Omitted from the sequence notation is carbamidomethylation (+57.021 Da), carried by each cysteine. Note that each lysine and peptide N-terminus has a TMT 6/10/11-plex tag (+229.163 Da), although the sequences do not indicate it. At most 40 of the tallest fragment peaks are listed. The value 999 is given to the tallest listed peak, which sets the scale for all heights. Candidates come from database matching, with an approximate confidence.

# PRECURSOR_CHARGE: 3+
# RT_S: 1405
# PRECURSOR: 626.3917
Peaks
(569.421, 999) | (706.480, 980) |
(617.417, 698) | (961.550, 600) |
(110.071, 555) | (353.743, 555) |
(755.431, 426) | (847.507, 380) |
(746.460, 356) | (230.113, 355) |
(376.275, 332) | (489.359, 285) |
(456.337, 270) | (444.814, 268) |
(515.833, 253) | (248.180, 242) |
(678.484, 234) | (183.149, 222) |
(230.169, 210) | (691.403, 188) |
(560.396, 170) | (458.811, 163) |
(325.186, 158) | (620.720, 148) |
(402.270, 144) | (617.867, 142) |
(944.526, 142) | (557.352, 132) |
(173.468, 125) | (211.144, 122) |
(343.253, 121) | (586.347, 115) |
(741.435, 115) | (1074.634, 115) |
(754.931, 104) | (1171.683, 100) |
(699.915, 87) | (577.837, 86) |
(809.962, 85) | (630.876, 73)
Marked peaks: imm H (110.071), internal PL-CO (183.149), internal PL (211.144), tag ion (230.169), internal PLN (325.186), b1 (343.253), b4^2 (353.743), y1 (376.275), b5^2 (402.270), b2 (456.337), b6^2 (458.811), y2 (489.359), b7^2 (515.833), b8-H2O^2 (557.352), y3 (560.396), b3 (569.421), y9-NH3^2 (577.837), y9^2 (586.347), y4 (617.417), precursor-NH3^3 (620.720), b9^2 (630.876), a4 (678.484), b4 (706.480), y5 (746.460), y6 (847.507), y7-NH3 (944.526), y7 (961.550), y8 (1074.634), y9 (1171.683)
Interpretation: IIIHPLNTEGALK
ID confidence: 0.99
Molecular formula: C81[13C]8H151N19[15N]2O22
Mass error: -1.0 ppm
Explained intensity: 80%
Bond coverage: 12 of 12
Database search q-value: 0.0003
Taxon: Chaetomium thermophilum
Observed mass: 1876.153 Da

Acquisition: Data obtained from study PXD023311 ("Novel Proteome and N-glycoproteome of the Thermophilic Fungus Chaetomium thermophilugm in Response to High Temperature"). Biological source: Thermochaetoides thermophila. Conditions of this sample: strain: CGMCC 3.17990; material: mycelium; medium: CCM medium; time: 3 days growth; temperature: 30, 50 and 55 °C mixed in one TMT set; fraction: 18. Digestion enzyme: trypsin. MS/MS on Q Exactive Plus, fragmentation by HCD.